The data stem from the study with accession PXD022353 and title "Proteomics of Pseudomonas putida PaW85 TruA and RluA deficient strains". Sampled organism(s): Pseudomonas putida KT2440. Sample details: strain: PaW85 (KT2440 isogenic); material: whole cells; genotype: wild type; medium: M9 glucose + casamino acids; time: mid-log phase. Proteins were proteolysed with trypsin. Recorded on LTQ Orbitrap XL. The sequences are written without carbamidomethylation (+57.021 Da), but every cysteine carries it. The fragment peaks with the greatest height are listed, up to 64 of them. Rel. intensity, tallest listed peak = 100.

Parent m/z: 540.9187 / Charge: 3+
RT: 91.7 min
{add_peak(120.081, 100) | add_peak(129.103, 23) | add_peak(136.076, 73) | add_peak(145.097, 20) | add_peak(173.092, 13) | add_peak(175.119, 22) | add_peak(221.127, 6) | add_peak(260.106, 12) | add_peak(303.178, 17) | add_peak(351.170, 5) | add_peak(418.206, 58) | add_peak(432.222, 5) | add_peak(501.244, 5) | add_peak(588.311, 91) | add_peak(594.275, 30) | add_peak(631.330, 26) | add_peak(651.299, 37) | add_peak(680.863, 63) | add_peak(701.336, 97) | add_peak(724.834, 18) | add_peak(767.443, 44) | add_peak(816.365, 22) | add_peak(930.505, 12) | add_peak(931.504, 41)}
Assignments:
- y1 +R, 175.119
- y4 +GGE, 418.206
- y6 +PW, 701.336
- y6^2+, 351.170
- y7 +D, 816.365
- y9^2+ +GK, 501.244
- y11^2+ +GE, 594.275
- y12^2+ +N, 651.299
- y13^2+ +F, 724.834
- b2 +AT, 173.092
- a2, 145.097
- imm. F, 120.081
Top hit: ATFNGEGKDPWGGER, 0.99
Elemental formula: C70H101N21O24 | Calculated monoisotopic mass: 1619.7328 Da | Precursor mass error: +0.9 ppm | Explained intensity: 51% | Source protein: UPF0312 protein PP_4981 (PP_4981, Q88D47) | Organism: Pseudomonas putida | Observed mass: 1619.734 Da